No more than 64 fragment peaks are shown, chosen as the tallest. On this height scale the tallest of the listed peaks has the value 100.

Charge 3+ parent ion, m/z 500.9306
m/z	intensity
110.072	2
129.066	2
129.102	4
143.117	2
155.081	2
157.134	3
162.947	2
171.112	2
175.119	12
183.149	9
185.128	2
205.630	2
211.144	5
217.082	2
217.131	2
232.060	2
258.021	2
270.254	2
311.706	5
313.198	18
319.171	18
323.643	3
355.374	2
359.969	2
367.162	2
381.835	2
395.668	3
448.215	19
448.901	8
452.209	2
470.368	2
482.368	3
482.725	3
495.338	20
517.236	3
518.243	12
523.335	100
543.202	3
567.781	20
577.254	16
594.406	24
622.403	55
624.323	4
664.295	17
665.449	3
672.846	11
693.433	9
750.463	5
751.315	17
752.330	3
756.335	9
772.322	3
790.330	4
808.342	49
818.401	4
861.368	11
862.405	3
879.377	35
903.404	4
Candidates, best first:
#1 RGVPLVAGSSEEGSR | secure
Formula: C61H105N21O23
Calculated monoisotopic mass: 1499.7692 Da
Precursor mass error: +0.5 ppm
Ion assignments:
110.072	2	?
129.066	2	internal-AG
129.102	4	?
143.117	2	internal-VA-CO
155.081	2	?
157.134	3	?
162.947	2	?
171.112	2	internal-VA
175.119	12	y1
183.149	9	internal-PL-CO
185.128	2	?
205.630	2	b4++
211.144	5	internal-PL
217.082	2	internal-SE
217.131	2	?
232.060	2	?
258.021	2	?
270.254	2	?
311.706	5	b6++
313.198	18	b3
319.171	18	y3
323.643	3	y6-H2O++
355.374	2	?
359.969	2	?
367.162	2	y7-H2O++
381.835	2	?
395.668	3	y8-H2O++
448.215	19	y4
448.901	8	?
452.209	2	?
470.368	2	?
482.368	3	?
482.725	3	?
495.338	20	a5
517.236	3	?
518.243	12	?
523.335	100	b5
543.202	3	?
567.781	20	?
577.254	16	y5
594.406	24	a6
622.403	55	b6
624.323	4	?
664.295	17	y6
665.449	3	a7
672.846	11	y14++
693.433	9	b7
750.463	5	b8
751.315	17	y7
752.330	3	?
756.335	9	?
772.322	3	?
790.330	4	y8-H2O
808.342	49	y8
818.401	4	?
861.368	11	y9-H2O
862.405	3	?
879.377	35	y9
903.404	4	?

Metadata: The sample is from Homo sapiens. Fragment ions were generated by HCD.